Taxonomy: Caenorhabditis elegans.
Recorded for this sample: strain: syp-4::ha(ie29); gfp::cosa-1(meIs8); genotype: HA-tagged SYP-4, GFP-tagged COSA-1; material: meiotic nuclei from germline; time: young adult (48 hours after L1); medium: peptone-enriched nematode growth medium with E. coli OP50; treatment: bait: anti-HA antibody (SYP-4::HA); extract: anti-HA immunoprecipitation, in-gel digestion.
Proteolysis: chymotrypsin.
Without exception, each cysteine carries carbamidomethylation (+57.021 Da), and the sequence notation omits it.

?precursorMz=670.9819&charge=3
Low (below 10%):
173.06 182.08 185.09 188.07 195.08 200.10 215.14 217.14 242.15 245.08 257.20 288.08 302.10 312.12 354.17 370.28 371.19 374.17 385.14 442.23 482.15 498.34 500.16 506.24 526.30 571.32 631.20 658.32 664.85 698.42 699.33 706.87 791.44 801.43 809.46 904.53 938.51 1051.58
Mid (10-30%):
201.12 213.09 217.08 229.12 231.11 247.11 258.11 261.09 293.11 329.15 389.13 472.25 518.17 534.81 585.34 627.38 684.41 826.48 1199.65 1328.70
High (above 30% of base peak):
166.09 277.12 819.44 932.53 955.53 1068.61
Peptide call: KKLQEAQELMETDGDEF 99%
Modified residues: none
Molecular formula: C85H135N21O33S
Calculated monoisotopic mass: 2009.9252 Da
Precursor error: -0.7 ppm
Cleavages seen: 11 of 16
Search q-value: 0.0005
Measured neutral mass: 2009.924 Da
Matched peaks:
- y1, 166.09
- b2, 257.20
- b3, 370.28
- b4, 498.34
- b5, 627.38
- b6, 698.42
- b7, 826.48
- b8, 955.53
- b9, 1068.61
- b9 2+, 534.81
- b10, 1199.65
- b11, 1328.70
- b11 2+, 664.85
- y2-H2O, 277.12
- b7-NH3, 809.46
- b8-NH3, 938.51
- b9-NH3, 1051.58
- b9-NH3 2+, 526.30
- b12-NH3 2+, 706.87
- internal DG, 173.06
- internal AQ, 200.10
- internal TD, 217.08
- internal LQ, 242.15
- internal DE, 245.08
- internal QE, 258.11
- internal ME, 261.09
- internal DGD, 288.08
- internal GDE, 302.10
- internal QEA, 329.15
- internal LQE, 371.19
- internal ELM, 374.17
- internal TDGD, 389.13
- internal LQEA, 442.23